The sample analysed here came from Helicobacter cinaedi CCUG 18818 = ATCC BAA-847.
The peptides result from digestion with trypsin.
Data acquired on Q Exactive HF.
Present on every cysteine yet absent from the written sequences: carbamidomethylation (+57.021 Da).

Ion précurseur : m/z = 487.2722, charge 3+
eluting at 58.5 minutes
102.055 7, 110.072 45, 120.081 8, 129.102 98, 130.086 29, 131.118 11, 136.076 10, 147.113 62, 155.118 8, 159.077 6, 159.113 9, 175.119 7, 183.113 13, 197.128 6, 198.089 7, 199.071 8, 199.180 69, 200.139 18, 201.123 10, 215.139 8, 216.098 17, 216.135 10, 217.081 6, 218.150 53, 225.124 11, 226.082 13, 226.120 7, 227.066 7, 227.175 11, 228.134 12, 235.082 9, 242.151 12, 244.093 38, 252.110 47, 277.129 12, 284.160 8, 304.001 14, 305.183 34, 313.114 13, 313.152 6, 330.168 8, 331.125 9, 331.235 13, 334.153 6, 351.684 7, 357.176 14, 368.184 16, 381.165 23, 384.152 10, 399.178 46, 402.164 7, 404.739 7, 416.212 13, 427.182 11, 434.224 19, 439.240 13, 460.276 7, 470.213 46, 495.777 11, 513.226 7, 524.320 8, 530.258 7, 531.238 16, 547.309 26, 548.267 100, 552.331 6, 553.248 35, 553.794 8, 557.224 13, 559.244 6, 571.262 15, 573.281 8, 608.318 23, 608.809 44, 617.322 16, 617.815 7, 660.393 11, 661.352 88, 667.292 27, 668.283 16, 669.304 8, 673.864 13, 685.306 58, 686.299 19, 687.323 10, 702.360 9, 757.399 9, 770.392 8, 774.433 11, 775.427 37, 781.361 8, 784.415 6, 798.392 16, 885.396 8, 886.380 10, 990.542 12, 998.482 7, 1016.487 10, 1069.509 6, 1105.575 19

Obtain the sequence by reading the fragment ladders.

The precursor, m/z 487.2722 with charge state 3+, has neutral mass 1458.795 Da.

The y ladder begins at 19.018 (water plus a proton) and is read from the C-terminus:
y1 147.113: +128.095 = K
y2 218.150: +71.037 = A
y3 331.235: +113.085 = L/I
y4 460.276: +129.041 = E
y5 547.309: +87.033 = S
y6 660.393: +113.084 = L/I
y7 775.427: +115.034 = D
y9 990.542: +215.115 = a mass that would fit K + S
y10 1105.575: +115.033 = D
Beyond the last y ion, up to the whole peptide (MH+): 354.23 = a gap (residues unknown)

Combined: [354.23 Da]D[215.115 Da]DLSELAK. These steps give only the mass of each gap. Each L may be isoleucine.

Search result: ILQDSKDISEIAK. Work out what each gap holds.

ILQ weighs 354.227, for the gap of 354.23.
SK weighs 215.127, for the gap of 215.115.
Total: 1458.793 Da calculated, 1458.795 Da from the precursor.

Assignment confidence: secure, 99%
Annotation: imm(E) at 102.06, y1-H2O+ at 129.10, y1-NH3+ at 130.09, y1+ at 147.11, a2+ at 199.18, y2-H2O+ at 200.14, y2-NH3+ at 201.12, y2+ at 218.15, b2+ at 227.18, internal QDS-H2O at 313.11, internal ISE at 330.17, internal QDS at 331.13, y3+ at 331.24, internal LQD at 357.18, y4+ at 460.28, y9++ at 495.78, y5+ at 547.31, y11-H2O++ at 608.32, y11-NH3++ at 608.81, y11++ at 617.32, y6+ at 660.39, y12++ at 673.86, y7+ at 775.43, y9+ at 990.54, y10+ at 1105.58
Looks chimeric with: HNFATNIINESAK/3 at m/z 486.92, with b2+ at 252.11, y3+ at 305.18, b3+ at 399.18, y4+ at 434.22, b4+ at 470.21, y5+ at 548.27, b5+ at 571.26, y6+ at 661.35, b6+ at 685.31, y7+ at 774.43, b7+ at 798.39